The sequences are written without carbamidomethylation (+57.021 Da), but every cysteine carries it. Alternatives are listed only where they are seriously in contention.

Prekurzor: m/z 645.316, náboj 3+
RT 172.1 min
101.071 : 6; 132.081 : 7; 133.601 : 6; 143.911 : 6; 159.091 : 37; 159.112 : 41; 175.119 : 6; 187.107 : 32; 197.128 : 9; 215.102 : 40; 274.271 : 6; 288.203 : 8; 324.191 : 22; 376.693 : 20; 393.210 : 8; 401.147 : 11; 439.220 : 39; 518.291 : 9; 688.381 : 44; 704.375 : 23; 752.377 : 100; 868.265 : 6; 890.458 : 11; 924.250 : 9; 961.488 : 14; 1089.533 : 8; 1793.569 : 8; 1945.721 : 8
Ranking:
1. SVAEDTELQAWWTEIR, near certain, 99%
Elemental formula: C86H128N22O29; Cleavages seen: 8 of 15; Observed mass: 1932.926 Da; Order not shown by the fragments: S1-V2, A3-L8, T13-E14
Ion assignments: {"175.119": "y1 +R", "288.203": "y2 +I", "518.291": "y4 +TE", "704.375": "y5 +W", "890.458": "y6 +W", "961.488": "y7 +A", "1089.533": "y8 +Q", "187.107": "b2 +SV", "159.112": "a2", "101.071": "Q immonium", "159.091": "W immonium"}

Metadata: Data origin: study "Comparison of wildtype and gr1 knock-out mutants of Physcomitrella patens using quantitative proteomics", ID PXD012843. The sample was taken from Physcomitrium patens. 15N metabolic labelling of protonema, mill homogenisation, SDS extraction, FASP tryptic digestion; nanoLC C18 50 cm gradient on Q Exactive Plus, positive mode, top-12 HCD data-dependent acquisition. Experimental condition: material: protonema; treatment: high light; time: 1 h; mixed genotypes: wild type background (plastid roGFP2 sensor line) and gr1 knockout. Digest: trypsin. Fragmented using HCD.